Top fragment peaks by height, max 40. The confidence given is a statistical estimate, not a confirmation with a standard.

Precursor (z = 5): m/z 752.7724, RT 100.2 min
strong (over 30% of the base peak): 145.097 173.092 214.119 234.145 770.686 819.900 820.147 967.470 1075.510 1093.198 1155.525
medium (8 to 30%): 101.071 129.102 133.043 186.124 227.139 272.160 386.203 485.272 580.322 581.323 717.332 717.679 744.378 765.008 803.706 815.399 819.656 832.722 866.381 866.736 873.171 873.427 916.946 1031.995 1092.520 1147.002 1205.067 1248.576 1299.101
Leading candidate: TAVNVPRQPTVTSVC[+57.0215]SETSQELAEGQRRGSQGDSK (high)
Elemental formula: C151H255N51O59S; Precursor mass error: +0.4 ppm; Explained intensity: 75%; Backbone bonds with an ion: 14 of 34; Protein: PDZ and LIM domain protein 5 (PDLIM5, Q96HC4); Residues: 199-233; Protein's organism: Homo sapiens; Order taken from the database: T1-A2, P6-V11, Q20-D33, S34-K35
Peak identities:
immonium Q	101.07
y1-H2O	129.10
immonium C(cam)	133.04
a2	145.10
b2	173.09
internal VN-CO	186.12
internal VN	214.12
y2	234.15
b3	272.16
b4	386.20
b5	485.27
internal PRQPT	580.32
y21+++	770.69
y22+++	803.71
y23+++	832.72
y16++	873.43
y17++	916.95
y18++	967.47
y19++	1032.00
y20++	1075.51
y30+++	1092.52
y21-NH3++	1147.00
y21++	1155.53
y22++	1205.07
y23++	1248.58
y24++	1299.10

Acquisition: The material is from Homo sapiens. Experimental condition: method: Q Exactive, LC-MS/MS. Enzyme used for proteolysis: trypsin. Fragmentation = HCD.